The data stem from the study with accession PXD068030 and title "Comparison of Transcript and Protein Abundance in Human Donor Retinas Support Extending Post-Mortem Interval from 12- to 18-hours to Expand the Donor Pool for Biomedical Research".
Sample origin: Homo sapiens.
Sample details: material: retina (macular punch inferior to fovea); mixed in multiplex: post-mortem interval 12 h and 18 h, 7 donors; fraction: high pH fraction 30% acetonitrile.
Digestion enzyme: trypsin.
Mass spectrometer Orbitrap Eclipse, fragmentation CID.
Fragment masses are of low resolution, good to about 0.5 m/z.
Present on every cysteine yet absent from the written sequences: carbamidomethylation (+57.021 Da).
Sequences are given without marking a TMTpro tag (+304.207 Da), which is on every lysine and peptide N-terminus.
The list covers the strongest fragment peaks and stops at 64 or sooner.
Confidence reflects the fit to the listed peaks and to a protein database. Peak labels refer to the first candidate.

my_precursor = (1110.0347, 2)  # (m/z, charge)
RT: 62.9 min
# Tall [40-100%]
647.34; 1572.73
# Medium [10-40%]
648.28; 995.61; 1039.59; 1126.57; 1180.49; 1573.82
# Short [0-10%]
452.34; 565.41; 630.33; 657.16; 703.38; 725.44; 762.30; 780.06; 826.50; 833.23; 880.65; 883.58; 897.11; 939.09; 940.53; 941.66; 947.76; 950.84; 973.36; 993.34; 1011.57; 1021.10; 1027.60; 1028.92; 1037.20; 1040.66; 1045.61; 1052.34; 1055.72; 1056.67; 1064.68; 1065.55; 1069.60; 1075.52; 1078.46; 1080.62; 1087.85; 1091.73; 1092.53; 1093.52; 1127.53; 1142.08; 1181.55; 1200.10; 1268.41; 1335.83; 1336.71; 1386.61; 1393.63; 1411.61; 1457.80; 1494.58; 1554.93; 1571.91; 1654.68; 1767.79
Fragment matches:
b1: 452.34
b2: 565.41
y5-NH3: 630.33
y5: 647.34
y5 iso1: 648.28
b3: 725.44
y6: 762.30
b4: 826.50
y7: 833.23
b5: 883.58
b6: 940.53
b6 iso1: 941.66
a7: 1011.57
b7: 1039.59
b7 iso1: 1040.66
y9-H2O: 1075.52
y9: 1093.52
b8: 1126.57
b8 iso1: 1127.53
y10: 1180.49
y10 iso1: 1181.55
b10: 1386.61
y13: 1393.63
b11: 1457.80
b12: 1572.73
b12 iso1: 1573.82
y15: 1654.68
y16: 1767.79
Best match: FLCTGGVSPYADPNTCR (99%)
PTMs: only the fixed ones
Precursor error: +3.5 ppm
Explained intensity: 72%
From protein: Complement factor B (CFB, P00751)
Location: 680-696
Order not shown by the fragments: P9-Y10, P13-R17